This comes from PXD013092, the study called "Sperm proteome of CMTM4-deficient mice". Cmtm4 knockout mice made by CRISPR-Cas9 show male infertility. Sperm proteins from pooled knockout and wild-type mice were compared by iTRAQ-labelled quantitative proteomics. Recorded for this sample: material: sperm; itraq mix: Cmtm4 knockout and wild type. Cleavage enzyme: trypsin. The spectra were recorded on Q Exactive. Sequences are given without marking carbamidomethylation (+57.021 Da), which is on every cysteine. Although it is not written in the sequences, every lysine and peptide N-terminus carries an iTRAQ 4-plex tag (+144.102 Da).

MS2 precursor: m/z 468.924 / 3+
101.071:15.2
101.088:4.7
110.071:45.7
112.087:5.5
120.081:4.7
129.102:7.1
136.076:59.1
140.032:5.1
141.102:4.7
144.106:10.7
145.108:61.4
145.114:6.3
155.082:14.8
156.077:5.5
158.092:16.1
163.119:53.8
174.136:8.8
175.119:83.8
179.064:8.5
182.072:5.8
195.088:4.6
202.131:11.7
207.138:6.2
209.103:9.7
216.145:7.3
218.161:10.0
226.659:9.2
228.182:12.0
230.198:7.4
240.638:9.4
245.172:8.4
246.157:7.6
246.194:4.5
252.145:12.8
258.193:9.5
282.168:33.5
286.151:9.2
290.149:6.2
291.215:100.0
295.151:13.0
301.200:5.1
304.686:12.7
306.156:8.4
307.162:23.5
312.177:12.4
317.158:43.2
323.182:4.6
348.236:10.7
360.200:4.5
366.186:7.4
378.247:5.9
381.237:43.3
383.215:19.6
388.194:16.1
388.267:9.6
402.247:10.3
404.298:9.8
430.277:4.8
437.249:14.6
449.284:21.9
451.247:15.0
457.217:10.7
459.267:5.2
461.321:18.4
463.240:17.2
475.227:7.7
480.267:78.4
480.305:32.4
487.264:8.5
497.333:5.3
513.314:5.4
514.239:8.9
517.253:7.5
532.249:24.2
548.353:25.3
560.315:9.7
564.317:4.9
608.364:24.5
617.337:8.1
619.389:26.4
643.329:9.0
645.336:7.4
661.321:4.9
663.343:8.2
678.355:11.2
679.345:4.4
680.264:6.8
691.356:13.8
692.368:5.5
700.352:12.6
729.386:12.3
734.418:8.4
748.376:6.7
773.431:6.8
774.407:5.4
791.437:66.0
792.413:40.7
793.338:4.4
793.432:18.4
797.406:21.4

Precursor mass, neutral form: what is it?
Result 1403.750 Da; calc: (m/z − 1.00728) × 3.

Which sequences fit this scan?
HVVQPGYPAHR
Confidence in the match: 0.99

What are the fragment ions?
101.071 -> immonium Q, 110.071 -> immonium H, 112.087 -> immonium R-NH3, 136.076 -> immonium Y, 145.108 -> whole tag, 158.092 -> y1-NH3, 175.119 -> y1, 240.638 -> y4(2+), 282.168 -> b1, 295.151 -> y2-NH3, 304.686 -> b4(2+), 306.156 -> int. PAH, 312.177 -> y2, 366.186 -> y3-NH3, 381.237 -> b2, 383.215 -> y3, 463.240 -> y8(2+), 480.267 -> y4, 480.305 -> b3, 608.364 -> b4, 643.329 -> y5, 700.352 -> y6, 797.406 -> y7

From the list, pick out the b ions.
b1, b2, b3 and b4.

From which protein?
Dephospho-CoA kinase domain-containing protein (Dcakd, Q8BHC4), residues 37 to 47.

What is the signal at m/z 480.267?
The identity of the m/z 480.267 peak is y4: the last 4 residues (PAHR), charge 1+.